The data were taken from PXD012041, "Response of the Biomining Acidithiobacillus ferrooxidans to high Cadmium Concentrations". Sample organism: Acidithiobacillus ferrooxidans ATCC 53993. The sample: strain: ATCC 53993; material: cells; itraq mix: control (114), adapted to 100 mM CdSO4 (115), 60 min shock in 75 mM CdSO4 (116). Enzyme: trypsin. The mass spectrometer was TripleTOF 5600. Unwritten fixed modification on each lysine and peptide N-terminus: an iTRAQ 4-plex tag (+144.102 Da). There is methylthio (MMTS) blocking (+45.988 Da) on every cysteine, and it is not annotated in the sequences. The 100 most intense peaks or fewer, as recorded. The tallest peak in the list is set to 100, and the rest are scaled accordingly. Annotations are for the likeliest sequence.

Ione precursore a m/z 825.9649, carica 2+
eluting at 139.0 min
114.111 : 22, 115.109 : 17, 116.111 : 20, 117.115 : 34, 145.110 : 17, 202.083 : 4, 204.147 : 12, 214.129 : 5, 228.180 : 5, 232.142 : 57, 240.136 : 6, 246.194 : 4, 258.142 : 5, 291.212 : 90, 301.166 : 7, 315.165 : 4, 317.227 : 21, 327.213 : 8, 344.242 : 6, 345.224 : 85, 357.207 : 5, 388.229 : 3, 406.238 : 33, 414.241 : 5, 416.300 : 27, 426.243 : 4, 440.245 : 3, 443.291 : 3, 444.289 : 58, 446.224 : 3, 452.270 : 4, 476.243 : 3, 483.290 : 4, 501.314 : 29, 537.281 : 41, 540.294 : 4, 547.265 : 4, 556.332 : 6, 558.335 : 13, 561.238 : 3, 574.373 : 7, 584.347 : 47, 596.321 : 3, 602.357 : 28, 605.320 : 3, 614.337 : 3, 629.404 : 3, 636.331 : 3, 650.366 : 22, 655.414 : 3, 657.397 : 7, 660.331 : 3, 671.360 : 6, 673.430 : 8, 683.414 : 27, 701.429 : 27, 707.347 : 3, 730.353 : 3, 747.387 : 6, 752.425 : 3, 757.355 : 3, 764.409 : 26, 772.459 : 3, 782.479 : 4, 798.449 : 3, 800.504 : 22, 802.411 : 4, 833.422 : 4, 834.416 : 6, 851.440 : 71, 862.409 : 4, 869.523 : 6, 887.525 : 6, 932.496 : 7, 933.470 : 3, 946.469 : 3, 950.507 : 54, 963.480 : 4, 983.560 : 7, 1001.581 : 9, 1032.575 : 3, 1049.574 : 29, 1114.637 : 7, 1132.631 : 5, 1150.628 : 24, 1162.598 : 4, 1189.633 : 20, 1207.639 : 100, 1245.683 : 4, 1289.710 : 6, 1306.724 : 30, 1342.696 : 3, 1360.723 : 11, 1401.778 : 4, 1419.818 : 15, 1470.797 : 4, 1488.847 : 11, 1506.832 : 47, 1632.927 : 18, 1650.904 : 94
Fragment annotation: 291.212 y1, 406.238 y2, 537.281 y3, 650.366 y4, 764.409 y5, 851.440 y6, 950.507 y7, 1049.574 y8, 1150.628 y9, 1207.639 y10, 1306.724 y11, 1419.818 y12, 232.142 b1, 345.224 b2, 444.289 b3, 501.314 b4, 602.357 b5, 701.429 b6, 800.504 b7, 887.525 b8, 1001.581 b9, 1114.637 b10, 1245.683 b11, 1360.723 b12, 388.229 y2-H2O, 747.387 y5-NH3, 833.422 y6-H2O, 834.416 y6-NH3, 932.496 y7-H2O, 933.470 y7-NH3, 1132.631 y9-H2O, 1189.633 y10-H2O, 1289.710 y11-NH3, 1401.778 y12-H2O, 327.213 b2-H2O, 584.347 b5-H2O, 683.414 b6-H2O, 782.479 b7-H2O, 869.523 b8-H2O, 983.560 b9-H2O, 1342.696 b12-H2O, 204.147 a1, 317.227 a2, 416.300 a3, 673.430 a6, 202.083 internal SN, 240.136 internal VGT-H2O, 258.142 internal VGT, 315.165 internal SNL, 145.110 whole tag, 114.111 reporter ion, 115.109 reporter ion, 116.111 reporter ion, 117.115 reporter ion
Ranking:
#1 SLVGTVVSNLMDK - 99%
Modifications: only the fixed ones; Share of listed intensity explained: 78%; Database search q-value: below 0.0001; Protein's organism: Acidithiobacillus ferrooxidans